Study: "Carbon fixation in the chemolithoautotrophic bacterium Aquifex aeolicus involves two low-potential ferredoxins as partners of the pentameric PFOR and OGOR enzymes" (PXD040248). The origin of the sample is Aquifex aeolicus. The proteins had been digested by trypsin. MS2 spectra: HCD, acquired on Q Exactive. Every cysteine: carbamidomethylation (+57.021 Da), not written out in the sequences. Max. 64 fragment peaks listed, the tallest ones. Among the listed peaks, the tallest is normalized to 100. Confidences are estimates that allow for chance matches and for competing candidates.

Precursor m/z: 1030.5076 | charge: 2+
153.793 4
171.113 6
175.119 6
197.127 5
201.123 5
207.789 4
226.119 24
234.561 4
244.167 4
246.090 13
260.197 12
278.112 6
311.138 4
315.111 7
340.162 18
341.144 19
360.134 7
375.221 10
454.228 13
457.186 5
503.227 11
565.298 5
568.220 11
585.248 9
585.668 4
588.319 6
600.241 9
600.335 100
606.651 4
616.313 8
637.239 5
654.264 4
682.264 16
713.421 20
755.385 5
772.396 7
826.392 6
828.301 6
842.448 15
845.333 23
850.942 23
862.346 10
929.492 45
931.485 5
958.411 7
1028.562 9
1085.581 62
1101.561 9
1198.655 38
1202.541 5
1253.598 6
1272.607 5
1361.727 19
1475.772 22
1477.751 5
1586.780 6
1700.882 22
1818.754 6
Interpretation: GGMNPQNYLGVSELPQDIK (99%)
Mods: none | Chemical formula: C89H142N24O30S | Calculated monoisotopic mass: 2059.0044 Da | Precursor mass error: -1.8 ppm | Bond coverage: 13 of 18 | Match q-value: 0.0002 | Source protein: ATPase dynein-related AAA domain-containing protein (aq_2011, O67811) | Observed mass: 2059.001 Da | Specificity: one end was not made by the enzyme
Matched peaks: y2 (260.20), y3 (375.22), y5 (600.34), y6 (713.42), y8 (929.49), y9 (1028.56), y10 (1085.58), y11 (1198.66), y12 (1361.73), y13 (1475.77), y15 (1700.88), y15^2+ (850.94), b3 (246.09), b4 (360.13), b5 (457.19), b6 (585.25), b8 (862.35), b6-17 (568.22), b7-17 (682.26), b8-17 (845.33), b9-17 (958.41), int. LG (171.11), int. PQ (226.12), int. NY (278.11), int. NPQ (340.16), int. PQD (341.14), int. LPQD (454.23), int. PQNY (503.23)